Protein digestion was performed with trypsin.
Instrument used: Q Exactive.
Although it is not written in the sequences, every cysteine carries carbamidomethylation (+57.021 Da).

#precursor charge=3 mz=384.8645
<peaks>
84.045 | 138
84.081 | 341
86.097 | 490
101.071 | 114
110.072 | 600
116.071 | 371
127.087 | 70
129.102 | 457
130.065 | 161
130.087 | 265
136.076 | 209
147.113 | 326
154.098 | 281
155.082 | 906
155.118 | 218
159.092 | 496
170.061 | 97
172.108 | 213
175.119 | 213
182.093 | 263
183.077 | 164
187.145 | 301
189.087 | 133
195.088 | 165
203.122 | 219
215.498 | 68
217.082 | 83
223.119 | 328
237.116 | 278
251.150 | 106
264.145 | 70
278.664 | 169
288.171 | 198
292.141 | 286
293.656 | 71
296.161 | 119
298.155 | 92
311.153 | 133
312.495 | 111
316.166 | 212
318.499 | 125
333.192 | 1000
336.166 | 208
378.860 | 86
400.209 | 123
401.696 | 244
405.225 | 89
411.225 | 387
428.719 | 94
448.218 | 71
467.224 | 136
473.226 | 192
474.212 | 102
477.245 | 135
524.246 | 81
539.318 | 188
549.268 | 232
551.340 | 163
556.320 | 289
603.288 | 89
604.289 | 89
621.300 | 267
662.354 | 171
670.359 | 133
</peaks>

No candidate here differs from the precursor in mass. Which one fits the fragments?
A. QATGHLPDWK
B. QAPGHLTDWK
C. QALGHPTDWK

The answer is QAPGHLTDWK, option B. b and y ions matched to peaks: 4 for A, 8 for B and 5 for C.

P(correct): 99%
Annotated peaks:
84.045: immonium Q-NH3
84.081: immonium K-NH3
86.097: immonium L/I
101.071: a1
110.072: immonium H
127.087: internal PG-CO
129.102: y1-H2O
130.087: y1-NH3
147.113: y1
155.082: internal PG
159.092: immonium W
172.108: a2
182.093: b2-H2O
183.077: b2-NH3
189.087: internal TD-CO
195.088: internal GH
217.082: internal TD
237.116: b5-H2O++
251.150: internal HL
292.141: internal PGH
293.656: b6-H2O++
316.166: y2-NH3
318.499: y8+++
333.192: y2
336.166: b4-H2O
378.860: prec-H2O+++
400.209: y6++
401.696: b8-H2O++
405.225: internal PGHL
428.719: y7++
448.218: y3
467.224: internal HLTD
473.226: b5-H2O
474.212: b5-NH3
477.245: y8++
549.268: y4
621.300: internal PGHLTD
662.354: y5